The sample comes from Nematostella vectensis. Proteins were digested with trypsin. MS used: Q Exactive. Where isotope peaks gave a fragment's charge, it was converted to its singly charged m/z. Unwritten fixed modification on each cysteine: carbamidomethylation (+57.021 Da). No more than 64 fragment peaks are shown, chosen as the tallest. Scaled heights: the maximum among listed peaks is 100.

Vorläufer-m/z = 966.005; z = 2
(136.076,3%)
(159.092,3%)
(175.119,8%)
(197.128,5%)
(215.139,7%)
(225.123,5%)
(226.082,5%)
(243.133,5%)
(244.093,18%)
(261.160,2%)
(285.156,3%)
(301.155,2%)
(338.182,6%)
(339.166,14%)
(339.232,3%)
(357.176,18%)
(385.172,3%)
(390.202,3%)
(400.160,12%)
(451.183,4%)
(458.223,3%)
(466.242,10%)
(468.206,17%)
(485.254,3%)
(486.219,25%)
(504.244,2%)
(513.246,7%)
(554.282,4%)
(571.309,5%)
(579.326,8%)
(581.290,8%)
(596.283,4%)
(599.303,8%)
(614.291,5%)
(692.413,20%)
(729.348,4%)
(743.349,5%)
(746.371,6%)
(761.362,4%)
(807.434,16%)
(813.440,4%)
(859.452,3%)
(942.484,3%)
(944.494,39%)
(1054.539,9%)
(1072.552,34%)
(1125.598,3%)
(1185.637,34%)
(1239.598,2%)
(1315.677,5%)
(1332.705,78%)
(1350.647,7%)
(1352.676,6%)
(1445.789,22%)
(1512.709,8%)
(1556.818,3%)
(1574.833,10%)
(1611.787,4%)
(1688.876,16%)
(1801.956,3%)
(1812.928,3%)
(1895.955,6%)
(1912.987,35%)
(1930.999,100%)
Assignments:
136.076: immonium Y
175.119: y1
215.139: a2
225.123: b2-H2O
226.082: internal NE-H2O
243.133: b2
244.093: internal NE
261.160: internal IF
338.182: y2
339.166: b3-H2O
357.176: b3
390.202: internal EIF
458.223: a4
466.242: y3
468.206: b4-H2O
486.219: b4
504.244: internal NEIF
571.309: a5
579.326: y4
581.290: b5-H2O
599.303: b5
692.413: y5
729.348: b6-NH3
746.371: b6
807.434: y6
859.452: b7
944.494: y7
1054.539: y8-H2O
1072.552: y8
1185.637: y9
1239.598: b10
1315.677: y10-NH3
1332.705: y10
1352.676: b11
1445.789: y11
1556.818: y12-H2O
1574.833: y12
1688.876: y13
1801.956: y14
1930.999: prec
Leading candidate: ELNEIFLQHDLLQYR
Confidence: very high, 99%
Elemental formula: C88H135N23O26
Intensity explained: 81%
Bonds covered: 14 of 14
Species: Nematostella vectensis
Observed mass: 1929.995 Da